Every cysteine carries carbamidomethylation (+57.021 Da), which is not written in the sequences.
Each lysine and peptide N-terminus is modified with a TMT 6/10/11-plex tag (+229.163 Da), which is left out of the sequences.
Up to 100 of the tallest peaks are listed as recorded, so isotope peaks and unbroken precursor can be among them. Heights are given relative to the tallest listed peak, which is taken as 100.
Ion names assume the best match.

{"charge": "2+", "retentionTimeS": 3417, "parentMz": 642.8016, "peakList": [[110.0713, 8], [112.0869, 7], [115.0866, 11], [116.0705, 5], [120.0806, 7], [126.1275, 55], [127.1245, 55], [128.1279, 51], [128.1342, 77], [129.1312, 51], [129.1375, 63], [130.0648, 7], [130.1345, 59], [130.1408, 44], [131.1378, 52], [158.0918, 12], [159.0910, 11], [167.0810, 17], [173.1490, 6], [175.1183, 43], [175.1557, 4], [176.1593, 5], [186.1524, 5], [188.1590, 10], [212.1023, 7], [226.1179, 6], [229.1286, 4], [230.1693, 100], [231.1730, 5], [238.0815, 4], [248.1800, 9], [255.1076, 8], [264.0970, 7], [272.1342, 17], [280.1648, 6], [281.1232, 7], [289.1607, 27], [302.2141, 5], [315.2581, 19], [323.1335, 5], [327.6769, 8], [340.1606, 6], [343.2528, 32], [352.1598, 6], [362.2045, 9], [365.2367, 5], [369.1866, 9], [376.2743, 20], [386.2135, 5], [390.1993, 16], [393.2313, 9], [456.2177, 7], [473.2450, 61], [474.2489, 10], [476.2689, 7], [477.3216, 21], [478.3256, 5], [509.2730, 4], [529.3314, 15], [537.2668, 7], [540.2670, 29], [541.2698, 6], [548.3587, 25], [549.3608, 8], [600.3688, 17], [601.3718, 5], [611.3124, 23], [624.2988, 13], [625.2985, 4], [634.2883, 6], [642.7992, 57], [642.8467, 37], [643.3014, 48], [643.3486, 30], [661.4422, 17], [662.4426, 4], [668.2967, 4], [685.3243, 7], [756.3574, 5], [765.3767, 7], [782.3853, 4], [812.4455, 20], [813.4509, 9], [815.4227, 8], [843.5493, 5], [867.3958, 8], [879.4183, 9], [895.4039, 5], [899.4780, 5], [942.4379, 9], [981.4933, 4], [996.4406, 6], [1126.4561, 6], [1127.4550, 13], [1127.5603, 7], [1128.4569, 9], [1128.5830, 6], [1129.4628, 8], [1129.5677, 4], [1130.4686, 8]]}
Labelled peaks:
ion	m/z
y1 +R	175.1183
y2 +N	289.1607
y7	895.4039
b1 +C	390.1993
b2 +F	537.2668
b3 +S	624.2988
b5 +WG	867.3958
b6 +E	996.4406
y1-NH3	158.0918
y2-NH3	272.1342
a1	362.2045
a2	509.2730
precursor-NH3++	634.2883
precursor++	642.7992
imm. R-NH3	112.0869
imm. F	120.0806
imm. W	159.0910
tag ion	230.1693
tag reporter	126.1275
tag reporter	127.1245
tag reporter	128.1279
tag reporter	128.1342
tag reporter	129.1312
tag reporter	129.1375
tag reporter	130.1345
tag reporter	130.1408
tag reporter	131.1378
tag ion isotope	231.1730
b3 isotope	625.2985
precursor++ isotope	643.3014
Leading candidate: CFSWGENR (0.99)
PTMs: only the fixed ones
Calculated monoisotopic mass: 1283.5920 Da
Share of listed intensity explained: 55%
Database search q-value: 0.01
Precursor neutral mass: 1283.589 Da

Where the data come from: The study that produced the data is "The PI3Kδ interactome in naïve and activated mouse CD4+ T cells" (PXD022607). Sample from Mus musculus. The sample: material: CD4+ T cell blasts; extract: streptavidin affinity purification; mixed: p110δ-AviTag vs control pull-down, unstimulated vs TCR-stimulated. Peptides were generated by digestion with trypsin. Mass spectrometer: Q Exactive Plus. Fragmentation method: HCD.